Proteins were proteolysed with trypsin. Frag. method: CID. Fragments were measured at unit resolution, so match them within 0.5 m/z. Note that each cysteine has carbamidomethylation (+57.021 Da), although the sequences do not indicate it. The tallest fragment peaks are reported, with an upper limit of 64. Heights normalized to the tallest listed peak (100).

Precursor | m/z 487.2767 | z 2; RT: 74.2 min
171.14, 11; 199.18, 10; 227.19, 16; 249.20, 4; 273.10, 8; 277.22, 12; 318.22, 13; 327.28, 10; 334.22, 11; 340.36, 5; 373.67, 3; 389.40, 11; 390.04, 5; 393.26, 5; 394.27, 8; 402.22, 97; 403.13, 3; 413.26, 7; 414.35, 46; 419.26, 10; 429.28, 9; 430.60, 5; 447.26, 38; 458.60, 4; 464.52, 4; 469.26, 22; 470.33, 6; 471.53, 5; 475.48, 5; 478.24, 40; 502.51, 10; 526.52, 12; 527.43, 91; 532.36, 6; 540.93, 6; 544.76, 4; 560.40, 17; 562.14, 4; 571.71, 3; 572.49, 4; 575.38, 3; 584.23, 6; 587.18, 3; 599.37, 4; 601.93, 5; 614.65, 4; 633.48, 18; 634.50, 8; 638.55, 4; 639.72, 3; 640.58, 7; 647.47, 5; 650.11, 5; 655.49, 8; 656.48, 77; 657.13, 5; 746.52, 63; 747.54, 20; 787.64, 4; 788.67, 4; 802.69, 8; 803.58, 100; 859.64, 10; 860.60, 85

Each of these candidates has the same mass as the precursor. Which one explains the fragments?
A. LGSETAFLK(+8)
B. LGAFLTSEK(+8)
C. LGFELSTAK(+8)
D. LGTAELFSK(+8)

C fits best. b and y ions matched in the spectrum: 6 for A, 7 for B, 13 for C and 7 for D.

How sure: firm
Ion assignments: 803.58 [y7] | 402.22 [y7++] | 527.43 [y5] | 860.60 [y8] | 656.48 [y6] | 414.35 [y4] | 478.24 [parent-H2O++] | 447.26 [b4] | 560.40 [b5] | 318.22 [b3] | 171.14 [b2] | 327.28 [y3] | 429.28 [b4-H2O] | 532.36 [a5] | 647.47 [b6]